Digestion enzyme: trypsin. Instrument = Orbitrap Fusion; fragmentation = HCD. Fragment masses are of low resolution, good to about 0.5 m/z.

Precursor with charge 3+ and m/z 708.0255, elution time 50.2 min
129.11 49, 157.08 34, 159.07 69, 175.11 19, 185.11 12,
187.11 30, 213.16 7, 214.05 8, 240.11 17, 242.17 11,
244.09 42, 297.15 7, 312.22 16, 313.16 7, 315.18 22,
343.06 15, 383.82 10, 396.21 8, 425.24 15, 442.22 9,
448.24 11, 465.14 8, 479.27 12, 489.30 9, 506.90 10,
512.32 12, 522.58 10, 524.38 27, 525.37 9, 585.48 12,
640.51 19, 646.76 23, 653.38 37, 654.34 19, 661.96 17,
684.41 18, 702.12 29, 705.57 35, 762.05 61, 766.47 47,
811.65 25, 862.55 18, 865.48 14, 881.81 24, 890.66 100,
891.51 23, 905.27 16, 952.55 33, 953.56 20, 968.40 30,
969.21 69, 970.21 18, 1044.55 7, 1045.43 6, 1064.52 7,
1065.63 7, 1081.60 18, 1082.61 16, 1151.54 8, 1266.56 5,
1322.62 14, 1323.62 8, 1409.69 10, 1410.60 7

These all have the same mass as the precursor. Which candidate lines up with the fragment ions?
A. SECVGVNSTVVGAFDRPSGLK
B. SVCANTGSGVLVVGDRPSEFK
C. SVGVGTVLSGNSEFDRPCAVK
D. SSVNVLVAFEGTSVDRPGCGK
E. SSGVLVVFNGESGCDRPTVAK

Answer: C, SVGVGTVLSGNSEFDRPCAVK.

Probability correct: 0.99
Peak identities:
mz,ion
129.11,y1-18
159.07,a2
187.11,b2
244.09,b3
315.18,a4
343.06,b4
585.48,b13-18(2+)
661.96,y12(2+)
702.12,precursor-18(3+)
705.57,y13(2+)
762.05,y14(2+)
811.65,y15(2+)
890.66,y17(2+)
968.40,y19(2+)
1064.52,y9
1151.54,y10
1322.62,y12
1323.62,y12 isotope
1409.69,y13
1410.60,y13 isotope